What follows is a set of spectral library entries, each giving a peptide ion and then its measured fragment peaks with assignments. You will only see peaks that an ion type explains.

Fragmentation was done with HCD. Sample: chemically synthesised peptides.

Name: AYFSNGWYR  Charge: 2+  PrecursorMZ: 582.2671
120.0809	19	Imm-F
136.0757	19	Imm-Y
175.1189	5	y1
207.1127	83	a2
235.1076	59	b2
283.1435	4	internal-YF-CO
311.1388	4	internal-YF
338.1819	9	y2
382.1760	10	b3
456.2115	7	y7-H2O(2+)
456.7066	5	y7-NH3(2+)
465.2168	32	y7(2+)
469.2083	3	b4
524.2619	6	y3
537.7432	3	y8-H2O(2+)
546.7475	8	y8(2+)
573.2609	6	precursor-H2O(2+)
695.3254	24	y5
765.3350	3	y6-NH3
782.3578	68	y6
911.4172	3	y7-H2O
912.4037	5	y7-NH3
929.4261	100	y7
Confidence: 0.99

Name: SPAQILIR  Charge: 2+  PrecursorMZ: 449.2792
157.0973	28	a2
169.0970	2	internal-PA
175.1190	15	y1
185.0921	37	b2
200.1031	9	internal-AQ
238.1187	8	b3-H2O
256.1291	24	b3
288.2029	15	y2
297.1553	4	internal-PAQ
321.7169	2	y5(2+)
348.7237	3	y6-NH3(2+)
356.1924	2	a4
357.2371	13	y6(2+)
366.1781	1	b4-H2O
367.1626	2	b4-NH3
384.1878	25	b4
397.2502	7	y7-NH3(2+)
401.2872	34	y3
405.7634	100	y7(2+)
410.2402	1	internal-PAQI
440.2744	16	precursor-H2O(2+)
440.7704	20	precursor-NH3(2+)
469.2750	3	a5
479.2581	1	b5-H2O
480.2470	2	b5-NH3
497.2724	12	b5
514.3713	51	y4
582.3618	1	a6
610.3568	8	b6
625.4050	3	y5-NH3
642.4297	44	y5
696.4426	3	y6-NH3
713.4672	61	y6
723.4409	5	b7
810.5179	2	y7
Confidence: 0.99

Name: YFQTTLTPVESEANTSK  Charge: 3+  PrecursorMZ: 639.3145
136.0757	9	Imm-Y
283.1442	22	a2
311.1386	16	b2
433.1995	4	y8(2+)
520.2712	9	y5
531.2584	46	y10(2+)
581.7870	19	y11(2+)
633.3109	100	precursor-H2O(3+)
649.3127	7	y6
679.8425	5	y13-H2O(2+)
730.3704	12	y14-H2O(2+)
736.3485	26	y7
794.3970	32	y15-H2O(2+)
837.4122	12	b7-H2O
865.3909	26	y8
867.9221	7	y16-H2O(2+)
964.4639	5	y9
1033.5360	4	b9-H2O
1061.5105	8	y10
Confidence: 0.99

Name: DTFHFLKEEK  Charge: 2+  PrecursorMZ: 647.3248
120.0802	8	Imm-F
129.1023	27	y1-H2O
130.0858	7	y1-NH3
147.1129	17	y1
217.0816	6	b2
258.1447	8	y2-H2O
276.1549	14	y2
405.1991	6	y3
465.7558	12	y7(2+)
473.2173	7	a4
501.2066	8	b4
530.2766	5	y8-H2O(2+)
533.2931	8	y4
539.2906	18	y8(2+)
574.2787	8	b9(2+)
589.8160	24	y9(2+)
638.3232	71	precursor-H2O(2+)
638.8235	100	precursor-NH3(2+)
761.3589	6	b6
793.4461	17	y6
930.4958	13	y7
1000.4874	8	b8-H2O
1018.5130	7	b8
1147.5385	11	b9
Confidence: 0.99

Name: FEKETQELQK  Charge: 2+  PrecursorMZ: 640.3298
101.0710	8	Imm-Q
102.0551	6	Imm-E
120.0809	64	Imm-F
129.1023	100	y1-H2O
130.0863	16	y1-NH3
147.1128	21	y1
230.1135	7	internal-TQ
242.1488	7	internal-LQ
249.1233	51	a2
257.1603	18	y2-H2O
258.1090	6	internal-QE
258.1448	33	y2-NH3
275.1717	14	y2
277.1175	14	b2
388.2558	16	y3
472.2419	6	internal-TQEL
493.7628	7	y8-NH3(2+)
502.2752	16	y8(2+)
516.2430	7	b4-H2O
517.3019	10	y4
534.2575	12	b4
628.3339	7	y5-NH3
729.3787	15	y6-NH3
746.4062	30	y6
857.4366	11	y7-H2O
858.4279	9	y7-NH3
875.4484	33	y7
892.4013	6	b7
1003.5443	24	y8
Confidence: 0.99